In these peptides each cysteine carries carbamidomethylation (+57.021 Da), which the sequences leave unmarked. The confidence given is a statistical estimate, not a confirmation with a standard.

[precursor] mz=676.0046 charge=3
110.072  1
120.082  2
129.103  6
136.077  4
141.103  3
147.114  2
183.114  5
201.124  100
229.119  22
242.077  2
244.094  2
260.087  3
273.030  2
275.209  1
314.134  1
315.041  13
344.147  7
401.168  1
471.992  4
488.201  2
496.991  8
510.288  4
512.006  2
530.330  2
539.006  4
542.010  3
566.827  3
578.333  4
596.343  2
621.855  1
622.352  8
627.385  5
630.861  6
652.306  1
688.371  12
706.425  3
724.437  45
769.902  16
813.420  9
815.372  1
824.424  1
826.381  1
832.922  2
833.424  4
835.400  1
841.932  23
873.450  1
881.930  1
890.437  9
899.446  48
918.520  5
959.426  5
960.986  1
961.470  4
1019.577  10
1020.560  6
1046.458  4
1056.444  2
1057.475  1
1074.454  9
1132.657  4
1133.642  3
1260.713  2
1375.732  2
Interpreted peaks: [(201.124, "a2"), (899.446, "y17++"), (724.437, "y7"), (841.932, "y16++"), (229.119, "b2"), (769.902, "y14++"), (688.371, "y13++"), (1019.577, "y10"), (890.437, "y17-H2O++"), (813.420, "y15++"), (622.352, "y12-NH3++"), (344.147, "b3"), (129.103, "y1-H2O"), (630.861, "y12++"), (918.520, "y9"), (627.385, "y6"), (136.077, "imm. Y"), (510.288, "y10++"), (1132.657, "y11"), (578.333, "int. PPGPTK"), (833.424, "y16-NH3++"), (566.827, "y11++"), (706.425, "y7-H2O"), (260.087, "int. DGS"), (530.330, "y5"), (244.094, "int. DQ"), (832.922, "y16-H2O++"), (1260.713, "y12"), (147.114, "y1"), (1375.732, "y13"), (242.077, "int. DGS-H2O"), (488.201, "b5"), (401.168, "b4"), (110.072, "imm. H"), (275.209, "y2"), (621.855, "y12-H2O++")]
Best candidate: DLDGSYDQLTGHPPGPTKK
Confidence: very strong
PTMs: none
Elemental formula: C88H136N24O31
Share of listed intensity explained: 80%
Source protein: A-type potassium channel modulatory protein KCNIP2 (KCNIP2, Q9NS61)
Location: 15-33
Neutral mass: 2024.992 Da
Residues the ladder does not order: D1-L2, G11-H12, G15-T17

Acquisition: The sample comes from Homo sapiens. enzyme=trypsin. Fragmentation = HCD.